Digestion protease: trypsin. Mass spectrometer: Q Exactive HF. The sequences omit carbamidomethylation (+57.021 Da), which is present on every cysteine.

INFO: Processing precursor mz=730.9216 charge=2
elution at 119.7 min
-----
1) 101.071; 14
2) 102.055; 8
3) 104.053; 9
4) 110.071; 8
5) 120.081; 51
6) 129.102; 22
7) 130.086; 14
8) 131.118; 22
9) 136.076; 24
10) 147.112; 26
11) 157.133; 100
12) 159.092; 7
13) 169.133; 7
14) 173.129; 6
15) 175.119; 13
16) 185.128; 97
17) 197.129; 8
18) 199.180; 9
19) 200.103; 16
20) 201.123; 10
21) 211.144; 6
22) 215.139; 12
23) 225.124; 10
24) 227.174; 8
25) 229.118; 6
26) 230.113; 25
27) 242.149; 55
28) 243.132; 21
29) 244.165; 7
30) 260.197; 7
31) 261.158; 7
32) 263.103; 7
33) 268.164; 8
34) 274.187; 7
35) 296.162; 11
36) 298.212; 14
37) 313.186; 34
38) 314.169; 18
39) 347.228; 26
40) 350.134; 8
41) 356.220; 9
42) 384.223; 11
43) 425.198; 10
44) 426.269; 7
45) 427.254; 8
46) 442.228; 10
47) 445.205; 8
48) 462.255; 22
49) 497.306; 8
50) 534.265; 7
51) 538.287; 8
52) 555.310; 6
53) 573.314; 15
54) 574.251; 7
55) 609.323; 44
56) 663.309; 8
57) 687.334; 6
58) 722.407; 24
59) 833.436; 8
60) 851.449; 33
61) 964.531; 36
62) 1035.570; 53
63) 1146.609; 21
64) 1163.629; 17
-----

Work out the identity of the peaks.
y1	147.112
y2	260.197
y3	347.228
y4	462.255
y5	609.323
y6	722.407
y7	851.449
y8	964.531
y9	1035.570
y10	1163.629
b2	185.128
b3	298.212
b4	426.269
b5	497.306
y1-H2O	129.102
y1-NH3	130.086
y7-H2O	833.436
y10-NH3	1146.609
y10-H2O 2+	573.314
a2	157.133
int(SI-CO)	173.129
int(II-CO)	199.180
int(QA)	200.103
int(SI)	201.123
int(IE-CO)	215.139
int(IE-H2O)	225.124
int(II)	227.174
int(IQ)	242.149
int(IE)	243.132
int(IF)	261.158
int(FD)	263.103
int(AIE-H2O)	296.162
int(IQA)	313.186
int(AIE)	314.169
int(FDS)	350.134
int(IEI)	356.220
int(AIEI)	427.254
int(QAIE)	442.228
imm(Q)	101.071
imm(E)	102.055
imm(F)	120.081

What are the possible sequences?
AIIQAIEIFDSIK
Conf.: very high

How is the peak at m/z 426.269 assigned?
The ion b4 accounts for m/z 426.269: the first 4 residues (AIIQ), charge 1+.

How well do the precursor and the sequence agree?
The deviation from the calculated m/z of 730.9216 is 0.0 ppm.

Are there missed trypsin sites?
None present.